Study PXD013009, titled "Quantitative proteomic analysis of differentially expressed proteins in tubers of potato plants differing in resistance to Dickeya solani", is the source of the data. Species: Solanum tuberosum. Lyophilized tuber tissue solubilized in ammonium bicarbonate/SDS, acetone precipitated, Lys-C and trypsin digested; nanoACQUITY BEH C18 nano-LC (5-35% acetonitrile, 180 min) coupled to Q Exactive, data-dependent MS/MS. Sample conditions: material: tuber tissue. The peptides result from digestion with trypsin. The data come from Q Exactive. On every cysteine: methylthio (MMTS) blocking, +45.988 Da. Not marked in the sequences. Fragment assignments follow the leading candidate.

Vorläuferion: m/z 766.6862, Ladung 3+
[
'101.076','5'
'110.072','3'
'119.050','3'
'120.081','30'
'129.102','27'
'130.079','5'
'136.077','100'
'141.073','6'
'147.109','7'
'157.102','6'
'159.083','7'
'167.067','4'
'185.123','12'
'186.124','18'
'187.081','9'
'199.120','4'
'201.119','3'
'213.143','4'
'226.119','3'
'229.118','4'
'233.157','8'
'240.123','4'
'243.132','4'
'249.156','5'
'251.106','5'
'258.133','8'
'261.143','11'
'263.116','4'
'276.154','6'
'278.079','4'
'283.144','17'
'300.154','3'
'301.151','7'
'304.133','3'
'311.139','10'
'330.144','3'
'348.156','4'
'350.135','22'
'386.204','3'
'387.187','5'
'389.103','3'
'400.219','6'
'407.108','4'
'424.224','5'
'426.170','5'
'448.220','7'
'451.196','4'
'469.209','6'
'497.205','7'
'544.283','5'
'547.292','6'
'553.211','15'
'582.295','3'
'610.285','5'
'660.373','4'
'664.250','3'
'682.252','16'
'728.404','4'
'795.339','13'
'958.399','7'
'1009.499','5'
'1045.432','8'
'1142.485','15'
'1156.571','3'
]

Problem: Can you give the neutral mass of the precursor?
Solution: Neutral mass = 3 × (m/z − 1.00728) = 2297.037 Da.

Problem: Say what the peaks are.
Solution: {"y2 +EK": 276.154, "y4 +CQ": 553.211, "y5 +E": 682.252, "y6 +I": 795.339, "y7 +Y": 958.399, "y8 +S": 1045.432, "y9 +P": 1142.485, "b3 +ADY": 350.135, "b4 +F": 497.205, "b5 +L": 610.285, "b9": 1009.499, "b10 +F": 1156.571, "y1-H2O": 129.102, "y3-H2O": 386.204, "y3-NH3": 387.187, "y5-H2O": 664.250, "a4": 469.209, "a5": 582.295, "internal GK": 186.124, "internal IE": 243.132, "internal YF-CO": 283.144, "internal GKD": 301.151, "internal YF": 311.139, "internal PSY-H2O": 330.144, "internal PSY": 348.156, "internal VGKD": 400.219, "internal ECQ": 407.108, "internal YFL": 424.224, "internal GKDF": 448.220, "imm F": 120.081, "imm Y": 136.077}

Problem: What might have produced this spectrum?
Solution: ADYFLVGKDFPSYIECQEK, probability 99%

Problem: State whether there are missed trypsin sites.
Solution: Missed cleavage count: 1; located after K8.